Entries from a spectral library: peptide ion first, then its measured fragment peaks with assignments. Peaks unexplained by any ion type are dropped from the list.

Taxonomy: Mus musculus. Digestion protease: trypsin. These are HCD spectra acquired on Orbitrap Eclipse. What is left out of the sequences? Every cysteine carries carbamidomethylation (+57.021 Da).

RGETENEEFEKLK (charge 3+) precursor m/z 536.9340
- m/z = 102.055, I = 605, annotation = immonium E
- m/z = 120.081, I = 398, annotation = immonium F
- m/z = 129.102, I = 833, annotation = y(1)-H2O
- m/z = 130.086, I = 222, annotation = y(1)-NH3
- m/z = 147.113, I = 338, annotation = y(1)
- m/z = 226.082, I = 106, annotation = EN-H2O internal
- m/z = 240.134, I = 181, annotation = EK-H2O internal
- m/z = 244.093, I = 84, annotation = EN internal
- m/z = 249.123, I = 73, annotation = EF-CO internal
- m/z = 258.144, I = 81, annotation = EK internal
- m/z = 260.197, I = 187, annotation = y(2)
- m/z = 277.119, I = 112, annotation = EF internal
- m/z = 278.129, I = 98, annotation = b(5)-H2O^2
- m/z = 332.706, I = 145, annotation = y(5)^2
- m/z = 343.172, I = 254, annotation = b(3)
- m/z = 388.220, I = 126, annotation = y(6)-H2O^2
- m/z = 388.292, I = 227, annotation = y(3)
- m/z = 405.213, I = 83, annotation = FEK internal
- m/z = 408.677, I = 95, annotation = b(7)^2
- m/z = 416.225, I = 84, annotation = a(4)
- m/z = 426.210, I = 291, annotation = b(4)-H2O
- m/z = 444.220, I = 554, annotation = b(4)
- m/z = 452.743, I = 143, annotation = y(7)-H2O^2
- m/z = 499.322, I = 95, annotation = y(4)-H2O
- m/z = 517.335, I = 267, annotation = y(4)
- m/z = 518.299, I = 154, annotation = FEKL internal
- m/z = 531.260, I = 198, annotation = parent-NH3^3
- m/z = 545.268, I = 288, annotation = a(5)
- m/z = 555.252, I = 75, annotation = b(5)-H2O
- m/z = 573.262, I = 999, annotation = b(5)
- m/z = 659.310, I = 107, annotation = a(6)
- m/z = 664.403, I = 685, annotation = y(5)
- m/z = 670.282, I = 106, annotation = b(6)-NH3
- m/z = 687.305, I = 806, annotation = b(6)
- m/z = 731.847, I = 117, annotation = b(12)^2
- m/z = 775.429, I = 164, annotation = y(6)-H2O
- m/z = 788.353, I = 158, annotation = a(7)
- m/z = 793.444, I = 397, annotation = y(6)
- m/z = 799.327, I = 102, annotation = b(7)-NH3
- m/z = 816.347, I = 352, annotation = b(7)
- m/z = 904.479, I = 71, annotation = y(7)-H2O
- m/z = 922.486, I = 151, annotation = y(7)
- m/z = 928.363, I = 94, annotation = b(8)-NH3
- m/z = 945.388, I = 213, annotation = b(8)
- m/z = 1221.493, I = 79, annotation = b(10)
Conf.: confident

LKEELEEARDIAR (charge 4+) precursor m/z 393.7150
- m/z = 102.055, I = 179, annotation = immonium E
- m/z = 157.133, I = 82, annotation = IA-CO internal
- m/z = 158.093, I = 114, annotation = y(1)-NH3
- m/z = 175.119, I = 421, annotation = y(1)
- m/z = 185.128, I = 59, annotation = IA internal
- m/z = 231.098, I = 76, annotation = EE-CO internal
- m/z = 241.083, I = 113, annotation = EE-H2O internal
- m/z = 242.187, I = 75, annotation = b(2)
- m/z = 246.156, I = 187, annotation = y(2)
- m/z = 259.093, I = 120, annotation = EE internal
- m/z = 351.207, I = 886, annotation = y(6)^2
- m/z = 359.241, I = 293, annotation = y(3)
- m/z = 371.229, I = 73, annotation = b(3)
- m/z = 387.187, I = 59, annotation = KEE internal
- m/z = 406.723, I = 181, annotation = y(7)-H2O^2
- m/z = 415.728, I = 843, annotation = y(7)^2
- m/z = 471.244, I = 809, annotation = y(8)-H2O^2
- m/z = 472.280, I = 76, annotation = a(4)
- m/z = 474.266, I = 181, annotation = y(4)
- m/z = 480.250, I = 999, annotation = y(8)^2
- m/z = 482.260, I = 80, annotation = b(4)-H2O
- m/z = 500.272, I = 115, annotation = b(4)
- m/z = 536.792, I = 209, annotation = y(9)^2
- m/z = 592.306, I = 102, annotation = y(10)-H2O^2
- m/z = 601.312, I = 242, annotation = y(10)^2
- m/z = 656.830, I = 155, annotation = y(11)-H2O^2
- m/z = 665.836, I = 332, annotation = y(11)^2
- m/z = 684.382, I = 138, annotation = y(6)-NH3
Conf.: confident

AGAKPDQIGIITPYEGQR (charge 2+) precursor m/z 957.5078
- m/z = 175.119, I = 290, annotation = y(1)
- m/z = 341.146, I = 400, annotation = PDQ internal
- m/z = 360.200, I = 151, annotation = y(3)
- m/z = 624.335, I = 105, annotation = PDQIGI internal
- m/z = 732.337, I = 145, annotation = y(6)-NH3
- m/z = 749.362, I = 479, annotation = y(6)
- m/z = 850.403, I = 310, annotation = y(7)
- m/z = 963.490, I = 352, annotation = y(8)
- m/z = 1133.599, I = 992, annotation = y(10)
- m/z = 1246.678, I = 391, annotation = y(11)
- m/z = 1374.738, I = 301, annotation = y(12)
- m/z = 1586.812, I = 999, annotation = y(14)
Conf.: confident

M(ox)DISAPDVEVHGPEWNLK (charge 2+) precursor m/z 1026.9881
- m/z = 110.072, I = 121, annotation = immonium H
- m/z = 129.102, I = 259, annotation = y(1)-H2O
- m/z = 130.086, I = 72, annotation = y(1)-NH3
- m/z = 147.113, I = 120, annotation = y(1)
- m/z = 183.112, I = 99, annotation = IS-H2O internal
- m/z = 185.091, I = 77, annotation = PD-CO internal
- m/z = 199.071, I = 98, annotation = b(2)-CH4SO
- m/z = 201.124, I = 150, annotation = IS internal
- m/z = 213.087, I = 209, annotation = PD internal
- m/z = 227.102, I = 139, annotation = PE internal
- m/z = 260.198, I = 124, annotation = y(2)
- m/z = 263.070, I = 999, annotation = b(2)
- m/z = 272.163, I = 77, annotation = ISA internal
- m/z = 284.125, I = 158, annotation = APD internal
- m/z = 312.155, I = 279, annotation = b(3)-CH4SO
- m/z = 348.162, I = 223, annotation = a(3)
- m/z = 358.142, I = 137, annotation = b(3)-H2O
- m/z = 374.241, I = 131, annotation = y(3)
- m/z = 376.155, I = 875, annotation = b(3)
- m/z = 441.198, I = 171, annotation = PDVE internal
- m/z = 445.175, I = 286, annotation = b(4)-H2O
- m/z = 540.264, I = 151, annotation = PDVEV internal
- m/z = 560.323, I = 148, annotation = y(4)
- m/z = 677.327, I = 151, annotation = PDVEVH internal
- m/z = 786.418, I = 226, annotation = y(6)
- m/z = 843.435, I = 656, annotation = y(7)
- m/z = 845.378, I = 125, annotation = b(8)
- m/z = 980.494, I = 427, annotation = y(8)
- m/z = 1079.554, I = 162, annotation = y(9)
- m/z = 1519.767, I = 230, annotation = y(13)
Conf.: confident